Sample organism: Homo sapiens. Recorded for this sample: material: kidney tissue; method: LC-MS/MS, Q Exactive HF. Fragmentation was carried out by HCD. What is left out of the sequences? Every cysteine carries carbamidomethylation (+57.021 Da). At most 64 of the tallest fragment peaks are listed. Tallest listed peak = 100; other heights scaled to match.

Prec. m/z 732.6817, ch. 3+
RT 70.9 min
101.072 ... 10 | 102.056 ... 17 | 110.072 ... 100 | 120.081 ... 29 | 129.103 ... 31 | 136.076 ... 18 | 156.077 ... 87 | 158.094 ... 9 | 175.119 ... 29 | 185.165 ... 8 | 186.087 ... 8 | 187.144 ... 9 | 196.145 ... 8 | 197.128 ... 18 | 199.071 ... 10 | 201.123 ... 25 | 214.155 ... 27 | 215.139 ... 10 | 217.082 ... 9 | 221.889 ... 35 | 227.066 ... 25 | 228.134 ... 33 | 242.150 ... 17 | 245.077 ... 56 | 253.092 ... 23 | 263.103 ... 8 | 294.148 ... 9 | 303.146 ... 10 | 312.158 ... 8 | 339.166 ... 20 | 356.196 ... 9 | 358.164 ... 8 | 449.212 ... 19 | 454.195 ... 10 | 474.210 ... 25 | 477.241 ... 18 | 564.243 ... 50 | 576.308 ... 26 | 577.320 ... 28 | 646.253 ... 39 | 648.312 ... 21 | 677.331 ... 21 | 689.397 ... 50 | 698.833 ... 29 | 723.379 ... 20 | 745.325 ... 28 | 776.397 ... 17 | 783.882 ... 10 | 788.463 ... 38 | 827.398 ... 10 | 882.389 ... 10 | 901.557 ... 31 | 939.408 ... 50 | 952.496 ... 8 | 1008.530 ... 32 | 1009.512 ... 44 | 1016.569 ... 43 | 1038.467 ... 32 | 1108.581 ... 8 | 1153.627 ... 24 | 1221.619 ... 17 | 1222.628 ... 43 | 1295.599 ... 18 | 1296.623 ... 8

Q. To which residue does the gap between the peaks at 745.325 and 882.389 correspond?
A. Spacing 137.064 -> histidine (H), residue mass 137.059.

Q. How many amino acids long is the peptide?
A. It contains 22 residues.

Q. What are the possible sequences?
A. EDLNASGLTGSIVGHVGDGNFH
Reliability: 99%

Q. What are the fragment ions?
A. 156.077 = y1; 303.146 = y2; 474.210 = y4; 646.253 = y6; 745.325 = y7; 882.389 = y8; 939.408 = y9; 1038.467 = y10; 1295.599 = y13; 648.312 = y13++; 698.833 = y14++; 783.882 = y16++; 827.398 = y17++; 245.077 = b2; 358.164 = b3; 227.066 = b2-H2O; 454.195 = b4-H2O; 1296.623 = b14-H2O; 102.056 = a1; 217.082 = a2; 158.094 = int. NA-CO; 186.087 = int. NA; 187.144 = int. LT-CO; 197.128 = int. LT-H2O; 201.123 = int. SI; 215.139 = int. LT; 228.134 = int. LN; 110.072 = imm H; 120.081 = imm F

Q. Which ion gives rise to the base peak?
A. The annotation at m/z 110.072 is imm H, which stands for the immonium ion of histidine.

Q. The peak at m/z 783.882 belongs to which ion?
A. The annotation at m/z 783.882 is y16++, which stands for the last 16 residues (GLTGSIVGHVGDGNFH), charge 2+.

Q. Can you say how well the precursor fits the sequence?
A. m/z (calc) = 732.6821; error = -0.5 ppm.

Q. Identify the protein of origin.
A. Probable D-lactate dehydrogenase, mitochondrial (LDHD, Q86WU2), residues 407 to 428.